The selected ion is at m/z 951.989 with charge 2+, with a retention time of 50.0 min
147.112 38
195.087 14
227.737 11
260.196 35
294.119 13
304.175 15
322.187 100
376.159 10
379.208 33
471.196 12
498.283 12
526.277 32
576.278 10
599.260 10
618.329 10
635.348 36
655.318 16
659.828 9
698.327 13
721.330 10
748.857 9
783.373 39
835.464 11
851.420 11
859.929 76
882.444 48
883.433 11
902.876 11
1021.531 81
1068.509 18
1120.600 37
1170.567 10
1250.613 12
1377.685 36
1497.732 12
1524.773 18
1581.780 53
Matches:
#1 IAHGFEQVGETVNNFIK | confident
Modifications: none | Monoisotopic mass: 1901.9636 Da | Stretches of unproven order: I1-A2, G9-E10, T11-V12
Assignments:
147.112,y1
260.196,y2
635.348,y5
835.464,y7
1021.531,y9
1120.600,y10
1377.685,y12
1524.773,y13
1581.780,y14
859.929,y15++
322.187,b3
379.208,b4
526.277,b5
655.318,b6
783.373,b7
882.444,b8
1068.509,b10
748.857,b14++
618.329,y5-NH3
851.420,y15-NH3++
304.175,b3-H2O
576.278,b11-H2O++
1250.613,b12-H2O
498.283,a5
195.087,int HG
376.159,int NNF
471.196,int HGFE

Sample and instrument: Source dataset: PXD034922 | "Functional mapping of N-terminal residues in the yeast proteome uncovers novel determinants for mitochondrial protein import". Taxon: Saccharomyces cerevisiae. Sample details: strain: BY4741; material: cells; genotype: ARD1-protein A tagged; treatment: bait Ard1p (NatA); extract: IgG affinity purification of translating ribosomes (sel-TRAP). Enzyme: trypsin. Peptides were fragmented with HCD and the spectra were recorded on Q Exactive.